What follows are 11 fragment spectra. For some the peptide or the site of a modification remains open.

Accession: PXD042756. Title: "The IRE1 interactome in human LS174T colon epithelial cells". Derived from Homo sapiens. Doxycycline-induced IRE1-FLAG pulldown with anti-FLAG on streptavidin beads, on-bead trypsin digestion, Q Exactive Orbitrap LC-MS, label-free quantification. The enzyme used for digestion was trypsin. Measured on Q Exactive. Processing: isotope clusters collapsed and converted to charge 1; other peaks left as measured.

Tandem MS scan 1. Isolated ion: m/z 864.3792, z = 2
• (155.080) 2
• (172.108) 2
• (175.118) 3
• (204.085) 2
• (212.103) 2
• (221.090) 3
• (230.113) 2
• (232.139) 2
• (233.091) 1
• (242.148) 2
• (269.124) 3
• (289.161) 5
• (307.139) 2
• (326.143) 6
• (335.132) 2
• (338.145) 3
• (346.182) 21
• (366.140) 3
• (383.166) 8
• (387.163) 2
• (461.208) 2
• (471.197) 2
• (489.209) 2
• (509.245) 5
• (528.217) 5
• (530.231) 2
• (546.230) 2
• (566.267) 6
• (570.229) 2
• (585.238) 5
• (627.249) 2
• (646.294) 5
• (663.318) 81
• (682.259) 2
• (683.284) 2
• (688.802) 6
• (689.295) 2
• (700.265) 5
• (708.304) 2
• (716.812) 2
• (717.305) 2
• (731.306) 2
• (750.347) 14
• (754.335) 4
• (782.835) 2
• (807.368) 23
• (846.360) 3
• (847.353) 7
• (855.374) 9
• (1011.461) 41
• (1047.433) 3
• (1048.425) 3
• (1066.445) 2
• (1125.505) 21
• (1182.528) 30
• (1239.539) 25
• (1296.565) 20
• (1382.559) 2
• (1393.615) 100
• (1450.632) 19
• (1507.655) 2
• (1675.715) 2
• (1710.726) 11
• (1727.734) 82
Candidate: unassigned

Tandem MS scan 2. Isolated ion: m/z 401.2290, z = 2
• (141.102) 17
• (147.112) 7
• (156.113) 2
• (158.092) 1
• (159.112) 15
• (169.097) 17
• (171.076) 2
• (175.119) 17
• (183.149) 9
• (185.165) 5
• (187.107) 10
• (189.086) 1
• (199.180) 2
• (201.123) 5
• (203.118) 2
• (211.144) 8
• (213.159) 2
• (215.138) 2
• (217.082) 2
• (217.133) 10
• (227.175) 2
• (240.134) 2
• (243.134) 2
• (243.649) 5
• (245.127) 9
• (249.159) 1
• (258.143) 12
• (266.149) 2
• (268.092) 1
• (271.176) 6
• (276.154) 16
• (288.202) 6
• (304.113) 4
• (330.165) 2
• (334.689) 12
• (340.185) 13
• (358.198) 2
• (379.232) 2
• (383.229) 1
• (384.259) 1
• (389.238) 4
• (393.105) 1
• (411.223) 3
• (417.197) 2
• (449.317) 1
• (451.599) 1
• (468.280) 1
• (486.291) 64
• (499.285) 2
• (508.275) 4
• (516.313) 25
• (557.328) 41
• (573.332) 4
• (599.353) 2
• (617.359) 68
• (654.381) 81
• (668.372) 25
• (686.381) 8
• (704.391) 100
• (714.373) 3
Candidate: no confident match

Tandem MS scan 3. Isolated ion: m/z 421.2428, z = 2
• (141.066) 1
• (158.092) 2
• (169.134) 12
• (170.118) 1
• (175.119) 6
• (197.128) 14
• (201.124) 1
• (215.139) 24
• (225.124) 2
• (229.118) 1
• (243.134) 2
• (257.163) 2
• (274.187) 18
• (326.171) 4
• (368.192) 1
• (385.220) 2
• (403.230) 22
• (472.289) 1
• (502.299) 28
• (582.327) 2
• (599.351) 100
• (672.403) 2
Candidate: ELPVEVR (probable)
Cleavages seen: 5 of 6
Fragment ions: {"158.092": "y1-17", "169.134": "internal PV-28", "175.119": "y1", "197.128": "internal PV", "201.124": "internal VE-28", "215.139": "a2", "225.124": "b2-18", "229.118": "internal VE", "243.134": "b2", "257.163": "y2-17", "274.187": "y2", "326.171": "internal PVE", "385.220": "y3-18", "403.230": "y3", "502.299": "y4", "582.327": "y5-17", "599.351": "y5"}

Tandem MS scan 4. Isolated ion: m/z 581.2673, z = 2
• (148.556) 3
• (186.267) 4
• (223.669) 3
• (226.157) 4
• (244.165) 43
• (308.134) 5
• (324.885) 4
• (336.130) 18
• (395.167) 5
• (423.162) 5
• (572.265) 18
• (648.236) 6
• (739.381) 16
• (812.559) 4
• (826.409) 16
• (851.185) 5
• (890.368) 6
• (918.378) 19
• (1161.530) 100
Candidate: [-17.0265]-QSHSSSSPHPK (likely)
Fragment ions: {"226.157": "y2-18", "244.165": "y2", "308.134": "a3", "336.130": "b3", "395.167": "a4", "423.162": "b4", "572.265": "precursor-18^2", "739.381": "y7", "826.409": "y8", "918.378": "b9", "1161.530": "precursor"}

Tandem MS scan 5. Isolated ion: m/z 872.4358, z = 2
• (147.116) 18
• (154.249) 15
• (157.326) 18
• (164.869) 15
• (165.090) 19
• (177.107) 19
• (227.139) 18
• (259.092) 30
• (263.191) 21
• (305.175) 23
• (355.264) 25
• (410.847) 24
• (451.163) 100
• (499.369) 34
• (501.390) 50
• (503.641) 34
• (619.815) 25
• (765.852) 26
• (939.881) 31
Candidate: no peptide assigned

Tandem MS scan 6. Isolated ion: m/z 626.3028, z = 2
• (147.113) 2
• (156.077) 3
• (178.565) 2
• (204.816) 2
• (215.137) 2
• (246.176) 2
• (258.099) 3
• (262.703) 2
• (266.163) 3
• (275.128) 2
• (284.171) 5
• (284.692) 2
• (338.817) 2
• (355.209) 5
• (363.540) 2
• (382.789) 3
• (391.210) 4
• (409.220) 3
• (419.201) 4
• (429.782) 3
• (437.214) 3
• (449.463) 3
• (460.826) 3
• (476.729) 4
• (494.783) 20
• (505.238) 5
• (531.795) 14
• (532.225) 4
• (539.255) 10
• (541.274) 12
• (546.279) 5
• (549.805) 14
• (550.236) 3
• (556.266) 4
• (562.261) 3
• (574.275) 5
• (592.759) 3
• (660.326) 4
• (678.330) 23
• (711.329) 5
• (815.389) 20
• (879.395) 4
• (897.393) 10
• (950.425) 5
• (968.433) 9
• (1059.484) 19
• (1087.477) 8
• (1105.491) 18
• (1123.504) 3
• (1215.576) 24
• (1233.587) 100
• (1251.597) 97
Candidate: ELGHHHGEAHK (confident)
Cleavages seen: 8 of 10
Fragment ions: {"147.113": "y1", "215.137": "a2", "266.163": "y2-18", "284.171": "y2", "355.209": "y3", "409.220": "a4", "419.201": "b4-18", "437.214": "b4", "476.729": "y8^2", "505.238": "y9^2", "541.274": "y5", "546.279": "a5", "556.266": "b5-18", "574.275": "b5", "660.326": "y6-18", "678.330": "y6", "711.329": "b6", "815.389": "y7", "897.393": "b8", "950.425": "b9-18", "968.433": "b9", "1087.477": "b10-18", "1105.491": "b10", "1251.597": "precursor"}

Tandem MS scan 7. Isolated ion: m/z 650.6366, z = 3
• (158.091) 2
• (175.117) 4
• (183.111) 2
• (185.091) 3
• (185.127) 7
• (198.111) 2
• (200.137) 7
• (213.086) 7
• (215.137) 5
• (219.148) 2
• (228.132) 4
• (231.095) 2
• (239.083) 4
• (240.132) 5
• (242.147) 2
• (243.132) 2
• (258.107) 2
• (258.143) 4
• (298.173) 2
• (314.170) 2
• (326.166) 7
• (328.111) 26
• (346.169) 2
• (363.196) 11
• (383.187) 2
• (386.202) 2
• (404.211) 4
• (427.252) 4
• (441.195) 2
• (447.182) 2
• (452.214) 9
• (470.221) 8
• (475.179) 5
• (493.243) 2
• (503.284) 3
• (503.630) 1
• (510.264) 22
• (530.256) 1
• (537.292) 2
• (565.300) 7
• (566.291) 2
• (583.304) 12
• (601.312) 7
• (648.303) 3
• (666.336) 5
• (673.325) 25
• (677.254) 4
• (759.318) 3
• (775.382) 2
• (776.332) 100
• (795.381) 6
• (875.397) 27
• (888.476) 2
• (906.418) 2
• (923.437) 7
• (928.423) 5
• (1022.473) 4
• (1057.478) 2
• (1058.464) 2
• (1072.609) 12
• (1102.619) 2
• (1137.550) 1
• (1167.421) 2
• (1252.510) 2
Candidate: ETLGSLPDDFVCYFTSR (confident)
Cleavages seen: 10 of 16
Fragment ions: {"158.091": "y1-17", "175.117": "y1", "213.086": "b2-18", "215.137": "internal TL", "231.095": "b2", "240.132": "internal LGS-18", "258.143": "internal LGS", "298.173": "internal SLP", "326.166": "b3-18", "328.111": "internal PDD", "346.169": "y3-17", "363.196": "y3", "383.187": "b4-18", "441.195": "internal LPDD", "470.221": "b5-18", "475.179": "internal PDDF", "493.243": "y4-17", "510.264": "y4", "583.304": "b6-18", "601.312": "b6", "673.325": "y5", "677.254": "internal PDDFVC", "759.318": "y6-17", "776.332": "y6", "795.381": "b8-18", "875.397": "y7", "928.423": "b9", "1022.473": "y8", "1057.478": "b10-18", "1252.510": "y10"}

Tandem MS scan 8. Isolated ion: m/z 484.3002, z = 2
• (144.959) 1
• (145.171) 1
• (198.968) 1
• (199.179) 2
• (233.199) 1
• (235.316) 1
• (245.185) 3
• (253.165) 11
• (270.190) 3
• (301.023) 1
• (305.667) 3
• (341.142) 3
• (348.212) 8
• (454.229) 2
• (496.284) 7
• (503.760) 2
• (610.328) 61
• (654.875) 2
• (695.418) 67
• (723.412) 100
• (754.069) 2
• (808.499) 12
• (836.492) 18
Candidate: unknown

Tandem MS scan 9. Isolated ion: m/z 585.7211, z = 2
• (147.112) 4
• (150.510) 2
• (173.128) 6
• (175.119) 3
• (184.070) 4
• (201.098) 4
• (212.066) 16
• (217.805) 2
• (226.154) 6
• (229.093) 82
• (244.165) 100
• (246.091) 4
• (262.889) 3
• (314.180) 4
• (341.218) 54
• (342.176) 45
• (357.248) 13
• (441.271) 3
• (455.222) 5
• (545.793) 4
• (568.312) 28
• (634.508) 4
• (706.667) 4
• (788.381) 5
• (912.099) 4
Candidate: no confident match

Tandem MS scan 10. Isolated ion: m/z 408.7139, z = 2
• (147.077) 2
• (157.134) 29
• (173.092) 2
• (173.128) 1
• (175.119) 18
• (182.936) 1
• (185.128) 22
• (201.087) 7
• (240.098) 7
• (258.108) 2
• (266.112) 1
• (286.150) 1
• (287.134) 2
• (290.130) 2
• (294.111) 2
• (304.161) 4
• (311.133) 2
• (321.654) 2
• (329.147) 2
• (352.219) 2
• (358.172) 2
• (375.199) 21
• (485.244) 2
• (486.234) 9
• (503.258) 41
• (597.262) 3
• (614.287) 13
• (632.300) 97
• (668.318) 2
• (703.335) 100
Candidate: LAEQAER (confident)
Cleavages seen: 6 of 6
Fragment ions: {"157.134": "a2", "173.092": "internal AE-28", "175.119": "y1", "185.128": "b2", "201.087": "internal AE", "240.098": "internal EQ-18", "258.108": "internal EQ", "286.150": "y2-18", "287.134": "y2-17", "304.161": "y2", "311.133": "internal AEQ-18", "329.147": "internal AEQ", "358.172": "y3-17", "375.199": "y3", "485.244": "y4-18", "486.234": "y4-17", "503.258": "y4", "614.287": "y5-18", "632.300": "y5", "703.335": "y6"}

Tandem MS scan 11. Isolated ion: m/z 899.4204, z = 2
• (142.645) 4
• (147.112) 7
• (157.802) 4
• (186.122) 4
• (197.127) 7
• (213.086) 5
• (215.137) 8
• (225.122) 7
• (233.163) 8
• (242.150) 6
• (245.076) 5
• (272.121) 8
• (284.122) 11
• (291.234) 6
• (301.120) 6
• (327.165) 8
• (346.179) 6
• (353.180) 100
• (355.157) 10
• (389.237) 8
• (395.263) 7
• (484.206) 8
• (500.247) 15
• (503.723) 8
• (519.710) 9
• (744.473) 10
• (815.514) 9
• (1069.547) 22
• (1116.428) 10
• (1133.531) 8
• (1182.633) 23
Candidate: no reliable match